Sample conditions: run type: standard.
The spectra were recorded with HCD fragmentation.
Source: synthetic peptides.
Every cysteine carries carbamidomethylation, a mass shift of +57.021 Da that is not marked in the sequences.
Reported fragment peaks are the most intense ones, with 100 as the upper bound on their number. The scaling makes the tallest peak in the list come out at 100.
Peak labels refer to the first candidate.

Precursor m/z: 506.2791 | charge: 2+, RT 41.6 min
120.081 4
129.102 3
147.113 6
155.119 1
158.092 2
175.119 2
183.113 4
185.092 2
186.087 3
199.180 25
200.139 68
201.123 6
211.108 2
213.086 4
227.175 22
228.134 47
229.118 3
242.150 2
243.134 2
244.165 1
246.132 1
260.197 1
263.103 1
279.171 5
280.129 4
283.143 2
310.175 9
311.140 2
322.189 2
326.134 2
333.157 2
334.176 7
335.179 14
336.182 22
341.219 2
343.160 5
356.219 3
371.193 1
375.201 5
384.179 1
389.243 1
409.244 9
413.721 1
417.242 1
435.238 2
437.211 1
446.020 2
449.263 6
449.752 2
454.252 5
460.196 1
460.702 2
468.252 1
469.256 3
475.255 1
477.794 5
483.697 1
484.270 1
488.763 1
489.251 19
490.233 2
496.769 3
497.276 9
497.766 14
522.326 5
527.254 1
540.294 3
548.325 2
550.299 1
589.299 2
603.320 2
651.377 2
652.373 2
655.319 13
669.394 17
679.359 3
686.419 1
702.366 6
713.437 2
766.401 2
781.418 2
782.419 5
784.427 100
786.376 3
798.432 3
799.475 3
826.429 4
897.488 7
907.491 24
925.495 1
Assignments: 120.08 (immonium F); 129.10 (y1-H2O); 147.11 (y1); 200.14 (a2); 201.12 (int. LD-CO); 211.11 (b2-NH3); 228.13 (b2); 229.12 (int. LD); 263.10 (int. DF); 310.18 (y2); 326.13 (b3-NH3); 343.16 (b3); 409.24 (y3); 449.26 (y7(2+)); 475.26 (int. DFIV); 490.23 (b4); 497.28 (prec-H2O(2+)); 497.77 (prec-NH3(2+)); 522.33 (y4); 603.32 (b5); 652.37 (y5-NH3); 669.39 (y5); 766.40 (y6-H2O); 784.43 (y6)
Proposed peptide: NLDFIVYK [0.99]
Mods: none
Chemical formula: C49H74N10O13
Calculated mass: 1010.5437 Da
Precursor error: -0.0 ppm
Share of listed intensity explained: 53%
Bonds covered: 7 of 7
Order not shown by the fragments: none